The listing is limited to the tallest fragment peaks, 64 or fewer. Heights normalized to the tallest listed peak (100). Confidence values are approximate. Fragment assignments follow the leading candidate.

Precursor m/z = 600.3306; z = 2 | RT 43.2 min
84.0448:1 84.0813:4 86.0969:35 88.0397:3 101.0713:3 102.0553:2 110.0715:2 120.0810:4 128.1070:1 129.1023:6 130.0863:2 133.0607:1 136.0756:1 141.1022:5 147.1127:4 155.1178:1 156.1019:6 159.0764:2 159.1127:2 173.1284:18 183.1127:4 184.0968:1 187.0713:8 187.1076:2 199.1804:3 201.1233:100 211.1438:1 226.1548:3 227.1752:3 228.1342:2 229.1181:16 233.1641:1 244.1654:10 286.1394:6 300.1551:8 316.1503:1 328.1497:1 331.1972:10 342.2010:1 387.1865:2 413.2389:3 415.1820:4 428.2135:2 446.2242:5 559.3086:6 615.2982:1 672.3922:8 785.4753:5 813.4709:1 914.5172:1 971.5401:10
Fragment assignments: 201.1233 [a2], 86.0969 [immonium L/I], 229.1181 [b2], 244.1654 [y2], 971.5401 [y9], 331.1972 [y3], 672.3922 [y6], 300.1551 [IGE internal], 187.0713 [GE internal], 559.3086 [y5], 286.1394 [b3], 129.1023 [y1-H2O], 785.4753 [y7], 446.2242 [y4], 147.1127 [y1], 415.1820 [b4], 84.0813 [immonium K-NH3], 413.2389 [IGEI internal], 88.0397 [a1], 227.1752 [IL internal], 199.1804 [IL-CO internal], 226.1548 [y2-H2O], 130.0863 [y1-NH3], 428.2135 [y4-H2O], 387.1865 [a4], 102.0553 [immonium E], 159.0764 [GE-CO internal], 342.2010 [LID internal], 84.0448 [immonium E-H2O], 316.1503 [IDS internal], 914.5172 [y8]
Best hit: DIGEILIDSPK
Assignment confidence: 0.99
PTMs: none | Chemical formula: C53H90N12O19 | Intensity explained: 82% | Bonds covered: 9 of 10 | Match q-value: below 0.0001 | Species: Aliivibrio salmonicida | Precursor neutral mass: 1198.647 Da | Residues the ladder does not order: D1-I2

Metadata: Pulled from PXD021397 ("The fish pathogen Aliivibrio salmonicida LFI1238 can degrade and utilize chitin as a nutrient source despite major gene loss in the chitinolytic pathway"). The sample analysed here came from Aliivibrio salmonicida LFI1238. Sample conditions: strain: LFI1238; medium: minimal medium with 1% beta-chitin as sole carbon source; time: mid-exponential phase. The digestion used trypsin. The mass spectrometer used was Q Exactive, with HCD as the fragmentation method.